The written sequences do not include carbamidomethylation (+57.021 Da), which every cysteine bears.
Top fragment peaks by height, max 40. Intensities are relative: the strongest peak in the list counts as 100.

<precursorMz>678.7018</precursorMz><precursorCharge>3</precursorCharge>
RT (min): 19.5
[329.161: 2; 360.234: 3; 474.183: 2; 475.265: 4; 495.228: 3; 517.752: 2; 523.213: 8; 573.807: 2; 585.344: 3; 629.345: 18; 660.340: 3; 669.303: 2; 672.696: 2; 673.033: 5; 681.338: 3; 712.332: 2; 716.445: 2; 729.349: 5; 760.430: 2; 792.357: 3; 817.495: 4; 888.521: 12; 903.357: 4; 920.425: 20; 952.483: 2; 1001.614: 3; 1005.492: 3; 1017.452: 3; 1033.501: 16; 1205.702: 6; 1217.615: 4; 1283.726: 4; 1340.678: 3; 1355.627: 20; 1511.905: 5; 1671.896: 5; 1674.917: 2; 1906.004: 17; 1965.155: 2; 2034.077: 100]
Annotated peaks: 329.161 is internal-N[Deamidated]GR | 360.234 is y3 | 475.265 is y4 | 523.213 is b5 | 672.696 is parent-H2O^3 | 673.033 is parent-NH3^3 | 716.445 is y6 | 792.357 is b8 | 817.495 is y7 | 888.521 is y8 | 920.425 is b9 | 1001.614 is y9 | 1005.492 is a10 | 1033.501 is b10 | 1217.615 is b12 | 1511.905 is y14 | 1671.896 is y15 | 1906.004 is y17
Matches: {"AGPHCPTAQLIATLKN[Deamidated]GRK": 0.95}
Modifications: deamidation on N16; Monoisotopic mass: 2033.0840 Da; Bonds covered: 11 of 18; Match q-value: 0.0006

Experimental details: The sample was taken from Homo sapiens. Protease used: trypsin. The spectra were recorded on maXis.